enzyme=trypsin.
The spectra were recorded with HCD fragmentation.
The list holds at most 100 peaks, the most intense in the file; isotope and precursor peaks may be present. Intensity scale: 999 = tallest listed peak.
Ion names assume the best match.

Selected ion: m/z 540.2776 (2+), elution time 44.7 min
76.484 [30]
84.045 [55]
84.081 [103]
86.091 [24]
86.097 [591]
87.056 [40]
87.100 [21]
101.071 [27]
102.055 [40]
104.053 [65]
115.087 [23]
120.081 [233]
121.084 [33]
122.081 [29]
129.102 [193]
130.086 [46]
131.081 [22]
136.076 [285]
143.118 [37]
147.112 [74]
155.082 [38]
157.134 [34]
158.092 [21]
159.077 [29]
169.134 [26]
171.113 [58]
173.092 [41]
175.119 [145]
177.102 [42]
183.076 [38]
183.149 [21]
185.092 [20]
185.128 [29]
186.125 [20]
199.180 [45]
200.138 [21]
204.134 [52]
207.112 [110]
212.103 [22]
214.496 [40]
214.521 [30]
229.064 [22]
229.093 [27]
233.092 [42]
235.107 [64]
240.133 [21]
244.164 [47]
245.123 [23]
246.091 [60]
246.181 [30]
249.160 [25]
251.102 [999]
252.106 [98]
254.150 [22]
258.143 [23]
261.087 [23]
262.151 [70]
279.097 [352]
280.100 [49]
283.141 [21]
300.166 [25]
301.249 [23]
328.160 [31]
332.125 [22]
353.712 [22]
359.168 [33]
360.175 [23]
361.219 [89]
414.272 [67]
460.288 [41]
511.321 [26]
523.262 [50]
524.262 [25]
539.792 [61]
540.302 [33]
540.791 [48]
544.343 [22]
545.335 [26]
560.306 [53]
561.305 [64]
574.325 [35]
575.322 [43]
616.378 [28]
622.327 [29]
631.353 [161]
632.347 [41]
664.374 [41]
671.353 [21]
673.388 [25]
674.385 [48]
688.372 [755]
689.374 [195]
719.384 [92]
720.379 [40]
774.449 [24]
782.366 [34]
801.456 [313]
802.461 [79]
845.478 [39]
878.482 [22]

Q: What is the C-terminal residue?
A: Residue: arginine (R).

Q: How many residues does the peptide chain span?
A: It has 10 residues.

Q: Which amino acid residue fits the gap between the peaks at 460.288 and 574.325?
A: A difference of 114.037 is observed; it matches asparagine (N), residue mass 114.043.

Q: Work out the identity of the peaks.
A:
251.102 → a2
688.372 → y7
86.097 → immonium L/I
279.097 → b2
801.456 → y8
136.076 → immonium Y
689.374 → y7 iso1
631.353 → y6
175.119 → y1
252.106 → a2 iso1
361.219 → y3
802.461 → y8 iso1
262.151 → y2
171.113 → internal-LG
280.100 → b2 iso1
460.288 → y4
87.056 → immonium N
143.118 → internal-LG-28
574.325 → y5
328.160 → internal-GGNV
229.093 → internal-GGN
261.087 → b2-18
245.123 → y2-17
87.100 → immonium L/I iso1
671.353 → y7-17
158.092 → y1-17

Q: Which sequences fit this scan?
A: DYLGGNVVSR - 99%

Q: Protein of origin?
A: Protoporphyrinogen oxidase (PANT1444_LOCUS7479, A0A7S0EFG3, Phaeocystis antarctica), residues 88 to 97.

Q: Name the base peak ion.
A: Ion a2 is the peak at m/z 251.102: the first 2 residues (DY), charge 1+, minus CO.

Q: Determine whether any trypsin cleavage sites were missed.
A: Zero.